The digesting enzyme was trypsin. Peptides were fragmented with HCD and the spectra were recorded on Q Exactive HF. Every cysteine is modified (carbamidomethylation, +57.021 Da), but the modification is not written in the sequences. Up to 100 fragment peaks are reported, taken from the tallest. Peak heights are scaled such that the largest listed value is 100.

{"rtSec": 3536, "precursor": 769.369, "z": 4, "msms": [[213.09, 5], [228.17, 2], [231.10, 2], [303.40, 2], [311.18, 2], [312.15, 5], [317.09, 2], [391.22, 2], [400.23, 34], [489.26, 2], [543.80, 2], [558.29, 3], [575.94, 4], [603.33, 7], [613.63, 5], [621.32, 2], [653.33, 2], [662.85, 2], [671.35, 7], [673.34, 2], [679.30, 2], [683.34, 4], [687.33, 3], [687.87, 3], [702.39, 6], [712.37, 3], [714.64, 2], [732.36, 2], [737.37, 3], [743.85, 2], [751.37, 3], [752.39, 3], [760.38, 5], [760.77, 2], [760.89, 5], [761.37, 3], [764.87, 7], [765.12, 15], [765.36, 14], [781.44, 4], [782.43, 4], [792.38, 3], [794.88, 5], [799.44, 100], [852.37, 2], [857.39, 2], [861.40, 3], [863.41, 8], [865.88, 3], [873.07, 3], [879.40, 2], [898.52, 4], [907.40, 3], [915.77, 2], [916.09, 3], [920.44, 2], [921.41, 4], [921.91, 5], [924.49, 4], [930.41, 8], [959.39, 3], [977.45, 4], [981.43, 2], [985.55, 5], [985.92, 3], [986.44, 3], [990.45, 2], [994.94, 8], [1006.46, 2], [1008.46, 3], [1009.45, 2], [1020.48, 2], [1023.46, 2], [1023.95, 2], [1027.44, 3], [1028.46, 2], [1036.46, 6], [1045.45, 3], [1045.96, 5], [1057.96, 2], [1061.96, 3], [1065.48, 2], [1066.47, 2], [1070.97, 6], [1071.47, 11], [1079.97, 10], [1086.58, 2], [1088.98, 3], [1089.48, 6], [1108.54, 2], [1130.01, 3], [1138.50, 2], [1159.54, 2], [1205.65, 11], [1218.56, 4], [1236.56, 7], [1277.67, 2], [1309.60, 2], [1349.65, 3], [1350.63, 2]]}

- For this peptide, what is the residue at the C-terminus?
  K = lysine.

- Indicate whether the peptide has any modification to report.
  No, none.

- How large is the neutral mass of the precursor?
  The neutral mass is 3073.447 Da, from (m/z − 1.00728) × 4.

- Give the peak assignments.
  213.09 = b2-H2O | 228.17 = int. VK | 231.10 = b2 | 311.18 = int. PGR | 312.15 = b3-H2O | 391.22 = y8-H2O++ | 400.23 = y8++ | 489.26 = y5 | 543.80 = y11++ | 575.94 = y16+++ | 613.63 = y17+++ | 621.32 = b5 | 702.39 = y7 | 732.36 = b6-H2O | 737.37 = y14++ | 743.85 = b12++ | 764.87 = precursor-H2O++++ | 765.12 = precursor-NH3++++ | 765.36 = precursor-NH3++++ isotope | 781.44 = y8-H2O | 782.43 = y8-NH3 | 794.88 = y15++ | 799.44 = y8 | 857.39 = b14-NH3++ | 861.40 = b7-H2O | 863.41 = y16++ | 865.88 = b14++ | 873.07 = y23+++ | 879.40 = b7 | 898.52 = y9 | 915.77 = y24+++ | 921.41 = b15-H2O++ | 921.91 = b15-NH3++ | 930.41 = b15++ | 977.45 = y18++ | 985.55 = y10 | 985.92 = b16-H2O++ | 986.44 = b16-NH3++ | 990.45 = b8-H2O | 994.94 = b16++ | 1008.46 = b8 | 1036.46 = b17-H2O++ | 1045.45 = b17++ | 1045.96 = b17++ isotope | 1079.97 = b18-H2O++ | 1086.58 = y11 | 1088.98 = b18++ | 1089.48 = b18++ isotope | 1130.01 = b19-NH3++ | 1138.50 = b19++ | 1218.56 = b10-H2O | 1236.56 = b10 | 1349.65 = b11

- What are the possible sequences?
  1. ETVKYEEELDLHDEEETSVPGRPGSTK (confidence 99%)

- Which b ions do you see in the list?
  b2, b5, b7, b8, b10, b11, b12, b14, b15, b16, b17, b18 and b19.